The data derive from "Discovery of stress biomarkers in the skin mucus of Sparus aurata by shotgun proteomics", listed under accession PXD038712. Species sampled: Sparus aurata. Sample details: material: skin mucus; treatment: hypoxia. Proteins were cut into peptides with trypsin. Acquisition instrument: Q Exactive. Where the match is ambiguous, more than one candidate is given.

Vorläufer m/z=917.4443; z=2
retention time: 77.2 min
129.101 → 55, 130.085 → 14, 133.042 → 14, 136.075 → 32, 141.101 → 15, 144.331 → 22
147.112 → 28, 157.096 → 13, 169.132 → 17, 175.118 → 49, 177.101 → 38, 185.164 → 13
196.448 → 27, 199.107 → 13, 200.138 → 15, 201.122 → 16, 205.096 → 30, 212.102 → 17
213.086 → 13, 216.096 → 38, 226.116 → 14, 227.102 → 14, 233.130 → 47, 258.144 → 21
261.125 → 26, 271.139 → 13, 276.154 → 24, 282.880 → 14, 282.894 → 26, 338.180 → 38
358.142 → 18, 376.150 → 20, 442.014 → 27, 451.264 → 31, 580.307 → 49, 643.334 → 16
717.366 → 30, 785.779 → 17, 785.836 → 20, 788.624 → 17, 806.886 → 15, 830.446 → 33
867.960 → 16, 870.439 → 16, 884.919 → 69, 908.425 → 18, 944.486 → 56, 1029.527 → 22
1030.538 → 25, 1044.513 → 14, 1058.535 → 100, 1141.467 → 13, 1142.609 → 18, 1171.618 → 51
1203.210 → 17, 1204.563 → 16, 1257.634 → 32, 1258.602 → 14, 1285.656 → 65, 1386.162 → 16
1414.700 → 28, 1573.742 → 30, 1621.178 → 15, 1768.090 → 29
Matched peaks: 175.12 is y1, 338.18 is y2, 451.26 is y3, 580.31 is y4, 717.37 is y5, 830.45 is y6, 944.49 is y7, 1058.54 is y8, 1171.62 is y9, 1285.66 is y10, 643.33 is y10++, 1414.70 is y11, 205.10 is b2, 806.89 is y13-NH3++, 177.10 is a2, 216.10 is int SQ, 136.08 is Imm-Y
Potential peptides:
#1 GFSQENINNLHEIYR [confident]
Modifications: none; Chemical formula: C80H120N24O26; Error: -3.5 ppm; Share of listed intensity explained: 41%; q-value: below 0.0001; Protein: Poly (ADP-ribose) polymerase family, member 12a (PARP12, A0A671YKI1); Location: 208-222; Taxon: Sparus aurata; Neutral mass: 1832.874 Da; Order not fixed by the main ion series: G1-F2, S3-Q4